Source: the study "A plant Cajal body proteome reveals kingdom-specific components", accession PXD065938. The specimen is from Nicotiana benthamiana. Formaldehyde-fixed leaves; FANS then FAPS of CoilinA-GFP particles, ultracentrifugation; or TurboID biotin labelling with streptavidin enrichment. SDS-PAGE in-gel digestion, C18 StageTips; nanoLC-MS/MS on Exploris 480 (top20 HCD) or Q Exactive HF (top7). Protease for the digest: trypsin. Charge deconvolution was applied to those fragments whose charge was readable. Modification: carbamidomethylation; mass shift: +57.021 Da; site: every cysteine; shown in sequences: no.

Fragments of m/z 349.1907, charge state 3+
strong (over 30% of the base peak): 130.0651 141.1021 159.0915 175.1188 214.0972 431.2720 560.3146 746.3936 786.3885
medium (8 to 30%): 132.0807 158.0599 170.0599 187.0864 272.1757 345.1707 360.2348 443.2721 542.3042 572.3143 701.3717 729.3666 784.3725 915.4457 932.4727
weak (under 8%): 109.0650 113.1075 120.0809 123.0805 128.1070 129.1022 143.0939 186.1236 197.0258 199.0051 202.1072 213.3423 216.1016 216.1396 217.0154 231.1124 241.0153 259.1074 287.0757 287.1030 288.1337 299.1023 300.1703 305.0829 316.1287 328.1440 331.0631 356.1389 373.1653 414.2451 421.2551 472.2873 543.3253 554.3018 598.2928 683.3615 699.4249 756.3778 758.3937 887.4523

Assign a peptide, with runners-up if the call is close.
IWWEAGKR
Estimated confidence: very strong, 99%

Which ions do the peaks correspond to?
y5 = 560.3146; immonium W = 159.0915; y6 = 746.3936; y4 = 431.2720; y1 = 175.1188; y3 = 360.2348; int WW-CO = 345.1707; y7-NH3 = 915.4457; y6-NH3 = 729.3666; a2 = 272.1757; y7 = 932.4727; y5-H2O = 542.3042; int WW = 373.1653; b2 = 300.1703; y4++ = 216.1396; int WE = 316.1287; int WE-CO = 288.1337; y4-NH3 = 414.2451; int GK = 186.1236